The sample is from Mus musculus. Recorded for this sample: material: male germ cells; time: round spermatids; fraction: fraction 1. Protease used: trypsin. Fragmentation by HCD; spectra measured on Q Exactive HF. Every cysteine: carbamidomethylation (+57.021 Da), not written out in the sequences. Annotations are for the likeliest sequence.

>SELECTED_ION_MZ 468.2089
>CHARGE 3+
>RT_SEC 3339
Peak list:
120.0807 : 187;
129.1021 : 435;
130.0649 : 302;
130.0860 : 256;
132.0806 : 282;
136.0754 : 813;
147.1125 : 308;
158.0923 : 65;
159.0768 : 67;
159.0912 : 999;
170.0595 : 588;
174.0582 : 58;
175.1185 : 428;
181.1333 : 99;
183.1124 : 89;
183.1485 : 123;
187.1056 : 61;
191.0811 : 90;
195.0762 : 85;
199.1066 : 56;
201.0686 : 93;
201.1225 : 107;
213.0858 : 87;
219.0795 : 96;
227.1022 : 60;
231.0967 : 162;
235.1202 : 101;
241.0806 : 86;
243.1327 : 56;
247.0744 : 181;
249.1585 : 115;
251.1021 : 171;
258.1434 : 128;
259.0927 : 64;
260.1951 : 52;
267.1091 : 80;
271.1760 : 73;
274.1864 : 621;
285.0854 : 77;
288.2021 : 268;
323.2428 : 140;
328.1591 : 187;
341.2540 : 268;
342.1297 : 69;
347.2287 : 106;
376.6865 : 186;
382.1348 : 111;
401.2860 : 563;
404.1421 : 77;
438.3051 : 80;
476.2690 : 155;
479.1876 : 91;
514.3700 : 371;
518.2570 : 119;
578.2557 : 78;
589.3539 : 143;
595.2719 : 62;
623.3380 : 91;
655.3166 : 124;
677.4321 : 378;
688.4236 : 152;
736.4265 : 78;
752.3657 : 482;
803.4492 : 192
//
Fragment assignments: 175.1185 -> y1+, 274.1864 -> y2+, 518.2570 -> y4+, 655.3166 -> y5+, 328.1591 -> y5++, 752.3657 -> y6+, 376.6865 -> y6++, 158.0923 -> y1-NH3+, 382.1348 -> internal HED, 479.1876 -> internal PHED, 578.2557 -> internal PHEDV, 136.0754 -> Imm-Y, 159.0912 -> Imm-W
Peptide call: WDYWPHEDVR
Reliability: 99%
PTMs: none
Elemental formula: C66H83N17O18
Calculated monoisotopic mass: 1401.6102 Da
Backbone bonds with an ion: 5 of 9
Source protein: Ubiquitin carboxyl-terminal hydrolase 34 (Usp34, Q6ZQ93)
Species: Mus musculus
Observed mass: 1401.605 Da
Order not shown by the fragments: W1-W4, E7-D8
Another precursor seems to contribute: MDVLESLK [z=2] - 147.1125 -> y1+, 247.0744 -> b2+, 260.1951 -> y2+, 347.2287 -> y3+, 476.2690 -> y4+, 589.3539 -> y5+, 688.4236 -> y6+, 803.4492 -> y7+